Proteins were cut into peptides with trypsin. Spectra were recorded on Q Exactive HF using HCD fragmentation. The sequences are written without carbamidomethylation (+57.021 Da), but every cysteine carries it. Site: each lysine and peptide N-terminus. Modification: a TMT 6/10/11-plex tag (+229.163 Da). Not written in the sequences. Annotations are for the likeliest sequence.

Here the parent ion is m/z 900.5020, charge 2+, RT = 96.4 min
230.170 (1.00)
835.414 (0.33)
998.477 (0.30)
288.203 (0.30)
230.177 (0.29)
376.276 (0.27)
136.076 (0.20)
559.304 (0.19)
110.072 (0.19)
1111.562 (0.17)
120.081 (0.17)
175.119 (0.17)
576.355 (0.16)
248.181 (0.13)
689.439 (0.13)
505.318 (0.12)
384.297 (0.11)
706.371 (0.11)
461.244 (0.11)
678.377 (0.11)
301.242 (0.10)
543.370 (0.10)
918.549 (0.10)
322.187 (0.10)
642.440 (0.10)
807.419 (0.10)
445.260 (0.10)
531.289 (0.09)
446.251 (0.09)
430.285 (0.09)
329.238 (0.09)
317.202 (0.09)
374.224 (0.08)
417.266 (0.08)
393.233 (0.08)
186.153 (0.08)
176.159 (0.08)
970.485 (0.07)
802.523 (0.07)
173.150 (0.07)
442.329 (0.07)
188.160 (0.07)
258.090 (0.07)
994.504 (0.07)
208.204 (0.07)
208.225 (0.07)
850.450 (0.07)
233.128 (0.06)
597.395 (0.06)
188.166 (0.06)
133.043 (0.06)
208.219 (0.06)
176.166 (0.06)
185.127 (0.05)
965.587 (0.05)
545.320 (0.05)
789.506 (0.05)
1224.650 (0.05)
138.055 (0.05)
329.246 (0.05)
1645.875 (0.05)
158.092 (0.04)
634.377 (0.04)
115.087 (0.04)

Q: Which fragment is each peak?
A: 230.170 = cleaved tag | 288.203 = y2 | 110.072 = H immonium | 120.081 = F immonium | 175.119 = y1 | 301.242 = a1 | 543.370 = b3 | 918.549 = b6 | 642.440 = b4 | 531.289 = y4 | 430.285 = b2 | 329.238 = b1 | 789.506 = b5 | 158.092 = y1-17

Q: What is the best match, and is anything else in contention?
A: VTLVFEHVDQDLR
ID confidence: very high

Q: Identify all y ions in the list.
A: y1, y2 and y4.

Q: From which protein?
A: Cyclin-dependent kinase 4 (CDK4, P11802), residues 89 to 101.

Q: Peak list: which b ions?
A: b1, b2, b3, b4, b5 and b6.